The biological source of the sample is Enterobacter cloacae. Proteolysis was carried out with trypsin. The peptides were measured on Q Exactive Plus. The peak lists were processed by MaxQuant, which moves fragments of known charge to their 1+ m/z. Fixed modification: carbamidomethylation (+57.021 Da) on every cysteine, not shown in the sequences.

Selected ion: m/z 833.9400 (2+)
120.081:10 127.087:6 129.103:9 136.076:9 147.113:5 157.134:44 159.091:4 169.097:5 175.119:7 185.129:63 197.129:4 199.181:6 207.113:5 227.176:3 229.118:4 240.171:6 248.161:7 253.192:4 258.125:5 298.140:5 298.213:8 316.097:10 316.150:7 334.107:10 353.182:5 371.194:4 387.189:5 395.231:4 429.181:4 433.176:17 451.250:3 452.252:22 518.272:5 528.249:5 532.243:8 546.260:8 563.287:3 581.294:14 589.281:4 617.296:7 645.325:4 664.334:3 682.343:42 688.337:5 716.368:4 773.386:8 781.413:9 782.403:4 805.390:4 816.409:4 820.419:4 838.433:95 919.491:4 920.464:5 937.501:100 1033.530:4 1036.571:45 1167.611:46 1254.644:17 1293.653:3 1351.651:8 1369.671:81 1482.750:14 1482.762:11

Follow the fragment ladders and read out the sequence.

The precursor sits at m/z 833.9400 with charge 2+, so the neutral mass is 1665.865 Da.

Series: y; read from: C-terminus; start: water plus a proton (19.018):
y1 147.113: +128.095 = K
y2 248.161: +101.048 = T
y3 395.231: +147.070 = F
y4 452.252: +57.021 = G
y5 581.294: +129.042 = E
y6 682.343: +101.049 = T
y7 781.413: +99.070 = V
y8 838.433: +57.020 = G
y9 937.501: +99.068 = V
y10 1036.571: +99.070 = V
y11 1167.611: +131.040 = M
y12 1254.644: +87.033 = S
y13 1369.671: +115.027 = possibly D
y14 1482.750: +113.079 = L/I
From: last y ion; to: whole peptide (MH+); difference: 184.12 = a gap consistent with A + L/I

Start at 1.007 (a proton) and follow the b series from the N-terminus:
b2 185.129: +184.122 = a gap consistent with A + L/I
b3 298.213: +113.084 = L/I

Partial sequence: [gap 184.122]L[gap 115.027]SMVVGVTEGFTK. L = Leu or Ile.

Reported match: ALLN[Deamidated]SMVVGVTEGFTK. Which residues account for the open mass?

184.122 Da is AL, whose residues add up to 184.121.
115.027 Da is N[Deamidated], whose residues add up to 115.027.
Calculated mass 1665.865 Da; observed 1665.865 Da.

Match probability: 99%
Peaks accounted for:
ion	m/z
y1	147.113
y2	248.161
y3	395.231
y4	452.252
y5	581.294
y6	682.343
y7	781.413
y8	838.433
y9	937.501
y10	1036.571
y11	1167.611
y12	1254.644
y13	1369.671
y14	1482.750
b2	185.129
b3	298.213
y1-H2O	129.103
y5-H2O	563.287
y6-H2O	664.334
y8-H2O	820.419
y9-H2O	919.491
y13-H2O	1351.651
a2	157.134
int LL-CO	199.181
int LL	227.176
int LN[Deamidated]	229.118
int LN[Deamidated]S-H2O	298.140
int N[Deamidated]SM-H2O	316.097
int LN[Deamidated]S	316.150
int N[Deamidated]SM	334.107
int GVTE	387.189
int N[Deamidated]SMV	433.176
Imm-F	120.081